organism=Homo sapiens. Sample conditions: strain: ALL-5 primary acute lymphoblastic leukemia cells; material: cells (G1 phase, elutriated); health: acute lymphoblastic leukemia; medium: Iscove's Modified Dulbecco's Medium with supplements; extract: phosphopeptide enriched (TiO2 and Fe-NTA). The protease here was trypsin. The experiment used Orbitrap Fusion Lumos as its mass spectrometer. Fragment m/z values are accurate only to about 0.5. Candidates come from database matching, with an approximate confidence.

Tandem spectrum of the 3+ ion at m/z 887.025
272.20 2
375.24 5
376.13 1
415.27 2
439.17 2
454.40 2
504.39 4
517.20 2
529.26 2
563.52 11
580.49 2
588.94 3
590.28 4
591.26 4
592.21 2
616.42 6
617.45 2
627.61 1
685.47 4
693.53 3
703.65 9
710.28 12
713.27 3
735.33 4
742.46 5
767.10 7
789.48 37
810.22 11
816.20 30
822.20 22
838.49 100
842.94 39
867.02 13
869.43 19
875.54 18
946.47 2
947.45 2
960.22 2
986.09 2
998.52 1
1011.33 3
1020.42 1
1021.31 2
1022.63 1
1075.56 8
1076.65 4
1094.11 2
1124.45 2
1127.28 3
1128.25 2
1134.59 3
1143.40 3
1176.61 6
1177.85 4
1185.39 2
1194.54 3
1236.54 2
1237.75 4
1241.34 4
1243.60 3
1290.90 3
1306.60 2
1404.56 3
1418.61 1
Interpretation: (+229.16)-SSLVNESETNQNSS(+79.97)S(+79.97)DSEAER (possible, 40%) or (+229.16)-SSLVNESETNQNS(+79.97)SS(+79.97)DSEAER (unlikely, 30%) or (+229.16)-SSLVNESETNQNS(+79.97)S(+79.97)SDSEAER (unlikely, 25%)
Too few site-determining ions to place the modification firmly.
Species: Homo sapiens; Observed mass: 2658.053 Da
Explained peaks (first sequence): [(710.28, "b(11)^2"), (810.22, "b(13)^2"), (1075.56, "b(8)"), (767.10, "b(12)^2"), (1176.61, "b(9)"), (616.42, "b(4)"), (375.24, "y(3)"), (742.46, "y(12)^2"), (1241.34, "y(10)"), (685.47, "y(11)^2"), (591.26, "y(5)"), (1076.65, "b(8) 13C"), (504.39, "y(4)"), (1127.28, "y(9)"), (693.53, "y(12)-98^2"), (1143.40, "y(10)-98"), (1094.11, "b(18)-98^2"), (946.47, "b(7)"), (617.45, "b(4) 13C"), (517.20, "b(3)"), (592.21, "y(5) 13C"), (1128.25, "y(9) 13C"), (947.45, "b(7) 13C"), (376.13, "y(3) 13C")]